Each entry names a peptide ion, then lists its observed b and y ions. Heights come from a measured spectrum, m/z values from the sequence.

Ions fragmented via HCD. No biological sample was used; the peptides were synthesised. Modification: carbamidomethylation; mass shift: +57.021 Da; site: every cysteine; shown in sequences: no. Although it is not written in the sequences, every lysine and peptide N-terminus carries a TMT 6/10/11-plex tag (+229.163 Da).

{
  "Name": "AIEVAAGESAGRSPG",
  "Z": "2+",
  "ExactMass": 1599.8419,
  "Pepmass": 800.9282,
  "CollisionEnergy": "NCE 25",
  "Mz": [173.092, 260.124, 301.207, 414.291, 543.334, 631.316, 642.402, 671.370, 713.440, 714.886, 784.477, 817.380, 841.498, 888.417, 959.454, 970.541, 1058.522, 1187.565, 1300.649],
  "relInt": [0.130, 0.170, 0.380, 0.450, 0.470, 0.500, 0.400, 1.000, 0.350, 0.940, 0.350, 0.350, 0.110, 0.300, 0.440, 0.380, 0.390, 0.340, 0.220],
  "ann": ["y2", "y3", "b1", "b2", "b3", "y7", "b4", "b12++", "b5", "b13++", "b6", "y9", "b7", "y10", "y11", "b8", "y12", "y13", "y14"]
}

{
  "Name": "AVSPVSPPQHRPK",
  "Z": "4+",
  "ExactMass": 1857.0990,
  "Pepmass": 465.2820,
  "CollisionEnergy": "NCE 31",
  "Mz": [301.207, 331.205, 363.556, 376.276, 383.748, 392.566, 400.276, 447.777, 457.940, 473.328, 487.308, 496.304, 544.830, 588.346, 637.880, 683.429, 686.407, 766.489, 770.461, 894.547, 991.600],
  "relInt": [0.030, 0.020, 0.140, 0.030, 0.020, 0.020, 0.090, 0.020, 0.010, 0.050, 0.630, 0.440, 0.710, 1.000, 0.110, 0.140, 0.030, 0.010, 0.070, 0.010, 0.040],
  "ann": ["b1", "y6+++", "y7+++", "y1", "y4++", "y8+++", "b2", "y5++", "y10+++", "y2", "b3", "y6++", "y7++", "y8++", "y9++", "b5", "y10++", "y4", "b6", "y5", "y6"]
}

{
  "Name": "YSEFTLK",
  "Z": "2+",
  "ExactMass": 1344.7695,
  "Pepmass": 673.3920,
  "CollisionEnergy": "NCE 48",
  "Mz": [376.276, 393.234, 480.266, 489.360, 590.407, 609.308, 737.476, 756.377, 857.424, 866.518, 953.551],
  "relInt": [0.830, 0.680, 0.520, 0.340, 0.210, 1.000, 0.140, 0.360, 0.150, 0.050, 0.050],
  "ann": ["y1", "b1", "b2", "y2", "y3", "b3", "y4", "b4", "b5", "y5", "y6"]
}

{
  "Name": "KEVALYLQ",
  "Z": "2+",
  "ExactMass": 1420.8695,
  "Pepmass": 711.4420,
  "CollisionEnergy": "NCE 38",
  "Mz": [147.076, 260.160, 443.792, 500.334, 581.865, 587.428, 638.407, 716.471, 815.539, 886.576, 999.660, 1162.724],
  "relInt": [0.370, 0.170, 0.980, 1.000, 0.400, 0.030, 0.050, 0.050, 0.050, 0.120, 0.110, 0.050],
  "ann": ["y1", "y2", "b4++", "b5++", "b6++", "b1", "b7++", "b2", "b3", "b4", "b5", "b6"]
}

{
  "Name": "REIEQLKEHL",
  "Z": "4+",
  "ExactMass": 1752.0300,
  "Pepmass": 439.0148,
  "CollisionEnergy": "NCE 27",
  "Mz": [132.102, 258.161, 269.161, 379.224, 398.203, 452.619, 495.633, 498.806, 499.795, 541.319, 563.327, 619.869, 742.945],
  "relInt": [0.040, 0.010, 0.090, 0.030, 0.020, 0.230, 1.000, 0.010, 0.020, 0.470, 0.020, 0.010, 0.020],
  "ann": ["y1", "b2++", "y2", "b4++", "y3", "b7+++", "b8+++", "y6++", "b6++", "b9+++", "y7++", "y8++", "b8++"]
}

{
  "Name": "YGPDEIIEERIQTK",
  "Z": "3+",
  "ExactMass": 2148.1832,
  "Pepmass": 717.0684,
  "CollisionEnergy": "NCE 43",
  "Mz": [376.276, 393.234, 437.787, 450.255, 477.323, 502.309, 547.308, 566.830, 605.382, 623.372, 662.335, 679.914, 716.370, 718.466, 744.435, 791.377, 801.949, 850.475, 874.567, 878.986, 904.461, 1003.610, 1017.545, 1132.652, 1146.588, 1245.736, 1358.820],
  "relInt": [0.970, 0.780, 0.310, 0.510, 0.650, 0.610, 0.020, 0.040, 0.470, 0.080, 1.000, 0.130, 0.070, 0.300, 0.220, 0.980, 0.030, 0.100, 0.030, 0.210, 0.430, 0.040, 0.120, 0.050, 0.090, 0.060, 0.030],
  "ann": ["y1", "b1", "y5++", "b2", "y2", "y6++", "b3", "y7++", "y3", "y8++", "b4", "y9++", "b10++", "y4", "y10++", "b5", "y11++", "y12++", "y5", "y13++", "b6", "y6", "b7", "y7", "b8", "y8", "y9"]
}

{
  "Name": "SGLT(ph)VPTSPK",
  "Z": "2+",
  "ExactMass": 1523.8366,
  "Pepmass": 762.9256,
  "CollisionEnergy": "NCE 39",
  "Mz": [317.202, 374.224, 376.276, 473.328, 487.308, 560.361, 661.408, 758.461, 857.529],
  "relInt": [0.210, 0.360, 0.380, 1.000, 0.300, 0.300, 0.090, 0.870, 0.110],
  "ann": ["b1", "b2", "y1", "y2", "b3", "y3", "y4", "y5", "y6"]
}

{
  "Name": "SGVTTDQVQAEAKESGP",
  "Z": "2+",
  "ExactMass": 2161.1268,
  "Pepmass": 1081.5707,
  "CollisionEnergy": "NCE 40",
  "Mz": [317.202, 374.224, 473.292, 574.340, 675.387, 746.425, 790.414, 817.462, 887.491, 918.473, 946.504, 952.012, 995.528, 1017.541, 1145.600, 1216.637, 1244.668, 1345.680, 1372.727, 1416.717],
  "relInt": [0.330, 0.560, 0.560, 0.290, 0.110, 0.270, 1.000, 0.290, 0.100, 0.540, 0.120, 0.090, 0.090, 0.420, 0.340, 0.080, 0.060, 0.140, 0.100, 0.100],
  "ann": ["b1", "b2", "b3", "b4", "b5", "y5", "b6", "y6", "b13++", "b7", "y7", "b14++", "b15++", "y8", "y9", "b10", "y10", "b11", "y11", "b12"]
}

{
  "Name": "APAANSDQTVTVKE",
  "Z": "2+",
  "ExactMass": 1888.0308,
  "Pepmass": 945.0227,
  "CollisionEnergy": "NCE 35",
  "Mz": [301.207, 398.260, 469.297, 505.318, 540.334, 604.387, 654.377, 705.434, 741.409, 794.923, 804.503, 856.436, 871.496, 905.551, 984.495, 1033.609, 1085.542, 1148.636, 1184.611, 1235.668, 1285.659, 1349.711, 1384.727, 1420.748, 1588.838],
  "relInt": [1.000, 0.060, 0.180, 0.510, 0.150, 0.240, 0.130, 0.460, 0.060, 0.170, 0.180, 0.300, 0.190, 0.150, 0.070, 0.200, 0.090, 0.070, 0.070, 0.060, 0.060, 0.060, 0.020, 0.030, 0.080],
  "ann": ["b1", "b2", "b3", "y2", "b4", "y3", "b5", "y4", "b6", "y13++", "y5", "b7", "b13++", "y6", "b8", "y7", "b9", "y8", "b10", "y9", "b11", "y10", "b12", "y11", "y13"]
}

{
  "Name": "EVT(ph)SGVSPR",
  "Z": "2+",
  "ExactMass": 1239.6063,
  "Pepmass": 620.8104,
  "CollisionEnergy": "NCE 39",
  "Mz": [175.119, 272.172, 359.213, 458.272, 515.294, 602.326, 783.340, 882.408, 1066.502],
  "relInt": [0.430, 0.520, 1.000, 0.310, 0.160, 0.570, 0.040, 0.030, 0.010],
  "ann": ["y1", "y2", "b1", "y4", "y5", "y6", "y7", "y8", "b8"]
}

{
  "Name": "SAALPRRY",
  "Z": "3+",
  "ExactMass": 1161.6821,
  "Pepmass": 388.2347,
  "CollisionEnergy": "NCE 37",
  "Mz": [182.081, 296.172, 317.202, 338.182, 352.714, 388.232, 413.261, 423.751, 459.276, 494.283, 572.361, 591.336, 704.420, 775.457, 846.494],
  "relInt": [0.030, 0.030, 0.120, 0.080, 0.010, 0.960, 0.040, 0.070, 1.000, 0.030, 0.100, 0.060, 0.010, 0.010, 0.010],
  "ann": ["y1", "y4++", "b1", "y2", "y5++", "y6++", "b6++", "y7++", "b3", "y3", "b4", "y4", "y5", "y6", "y7"]
}